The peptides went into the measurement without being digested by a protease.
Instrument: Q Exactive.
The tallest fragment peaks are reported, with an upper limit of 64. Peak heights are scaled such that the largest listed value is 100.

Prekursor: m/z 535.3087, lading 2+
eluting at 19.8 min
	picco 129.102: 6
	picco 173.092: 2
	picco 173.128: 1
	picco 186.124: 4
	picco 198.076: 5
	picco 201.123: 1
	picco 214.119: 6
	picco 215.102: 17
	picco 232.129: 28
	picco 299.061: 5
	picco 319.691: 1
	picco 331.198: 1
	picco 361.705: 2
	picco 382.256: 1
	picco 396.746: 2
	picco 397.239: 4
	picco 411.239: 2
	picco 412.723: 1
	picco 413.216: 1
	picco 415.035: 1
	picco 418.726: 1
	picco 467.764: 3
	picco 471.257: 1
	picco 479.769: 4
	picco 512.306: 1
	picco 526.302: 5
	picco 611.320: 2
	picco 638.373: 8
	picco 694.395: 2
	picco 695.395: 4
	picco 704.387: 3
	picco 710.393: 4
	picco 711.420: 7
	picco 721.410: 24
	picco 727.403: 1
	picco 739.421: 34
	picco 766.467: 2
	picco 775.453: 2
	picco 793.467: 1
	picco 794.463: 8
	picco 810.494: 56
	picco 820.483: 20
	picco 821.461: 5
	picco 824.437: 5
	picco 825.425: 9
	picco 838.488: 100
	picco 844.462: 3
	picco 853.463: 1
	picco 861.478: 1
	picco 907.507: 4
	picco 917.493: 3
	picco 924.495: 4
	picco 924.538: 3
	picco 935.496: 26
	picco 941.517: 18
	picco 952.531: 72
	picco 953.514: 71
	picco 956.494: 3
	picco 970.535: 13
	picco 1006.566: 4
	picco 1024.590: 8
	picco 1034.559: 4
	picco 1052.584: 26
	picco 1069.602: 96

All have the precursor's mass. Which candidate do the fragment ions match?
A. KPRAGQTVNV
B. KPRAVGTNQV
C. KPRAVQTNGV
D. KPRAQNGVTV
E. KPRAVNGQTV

KPRAGQTVNV, option A. Series b and y, matched ions: 11 for A, 5 for B, 5 for C, 6 for D and 5 for E.

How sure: confident
Ion assignments: 232.13 y2 | 331.20 y3 | 844.46 y8 | 941.52 y9 | 471.26 y9 2+ | 382.26 b3 | 638.37 b6 | 319.69 b6 2+ | 739.42 b7 | 838.49 b8 | 952.53 b9 | 214.12 y2-H2O | 215.10 y2-NH3 | 924.50 y9-NH3 | 721.41 b7-H2O | 820.48 b8-H2O | 821.46 b8-NH3 | 411.24 b8-NH3 2+ | 935.50 b9-NH3 | 467.76 b9-H2O 2+ | 810.49 a8 | 924.54 a9 | 526.30 parent-H2O 2+ | 173.13 int TV-CO | 201.12 int TV